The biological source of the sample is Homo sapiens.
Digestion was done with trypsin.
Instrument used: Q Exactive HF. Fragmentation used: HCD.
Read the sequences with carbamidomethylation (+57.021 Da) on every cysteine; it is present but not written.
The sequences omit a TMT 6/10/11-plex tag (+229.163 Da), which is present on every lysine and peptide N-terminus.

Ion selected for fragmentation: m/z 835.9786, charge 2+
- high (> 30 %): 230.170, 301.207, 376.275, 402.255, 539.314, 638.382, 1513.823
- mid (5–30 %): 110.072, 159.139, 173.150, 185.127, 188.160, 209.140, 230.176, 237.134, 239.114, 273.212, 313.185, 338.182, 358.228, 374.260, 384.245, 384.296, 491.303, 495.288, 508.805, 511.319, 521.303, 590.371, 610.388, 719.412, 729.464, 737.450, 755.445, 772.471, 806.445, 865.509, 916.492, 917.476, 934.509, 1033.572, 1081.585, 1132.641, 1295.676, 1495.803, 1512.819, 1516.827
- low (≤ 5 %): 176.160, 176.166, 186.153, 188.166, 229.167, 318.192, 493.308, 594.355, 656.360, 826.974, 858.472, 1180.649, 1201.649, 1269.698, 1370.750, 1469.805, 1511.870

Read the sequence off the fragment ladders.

A neutral mass of 1669.943 Da follows from the precursor at m/z 835.9786 with charge 2+.

y ions read from the C-terminal end; the starting point is water plus a proton (19.018):
y1 376.275: +357.257 = K(+229.16)
y2 491.303: +115.028 = D
y3 590.371: +99.068 = V
y4 719.412: +129.041 = E
y5 806.445: +87.033 = S
y6 934.509: +128.064 = Q
y7 1033.572: +99.063 = V
y8 1132.641: +99.069 = V
y9 1269.698: +137.057 = H
y10 1370.750: +101.052 = T
Intact peptide (MH+) less the final y ion: 300.20 = A with the terminal +229.16

b ions: N-terminus first, starting mass one proton (1.007):
b1 301.207: +300.200 = A with the terminal +229.16
b2 402.255: +101.048 = T
b3 539.314: +137.059 = H
b4 638.382: +99.068 = V
b5 737.450: +99.068 = V
b6 865.509: +128.059 = Q
b8 1081.585: +216.076 = a gap that could be D + T, or E + S
b9 1180.649: +99.064 = V
b10 1295.676: +115.027 = D
The gap from the last b ion to the whole peptide (MH+, less water) is 357.26, which corresponds to K(+229.16)

Record: peptide ATHVVQSEVDK, matched; mass 1669.940 Da, calculated.

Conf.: near certain, 99%
Interpreted peaks: tag ion at 230.170 | b3 at 539.314 | y1 at 376.275 | b4 at 638.382 | b2 at 402.255 | b1 at 301.207 | a3 at 511.319 | y7 at 1033.572 | b5 at 737.450 | y5 at 806.445 | a1 at 273.212 | a4 at 610.388 | y2 at 491.303 | y3 at 590.371 | b6 at 865.509 | immonium H at 110.072 | y8 at 1132.641 | int. TH at 239.114 | int. THV at 338.182 | a2 at 374.260 | y6-NH3 at 917.476 | y6 at 934.509 | b3-H2O at 521.303 | y4 at 719.412 | int. HV-CO at 209.140 | b10 at 1295.676 | int. HV at 237.134 | b8 at 1081.585 | y6-H2O at 916.492 | b2-H2O at 384.245 | y9 at 1269.698 | b9 at 1180.649 | y10 at 1370.750 | prec-H2O++ at 826.974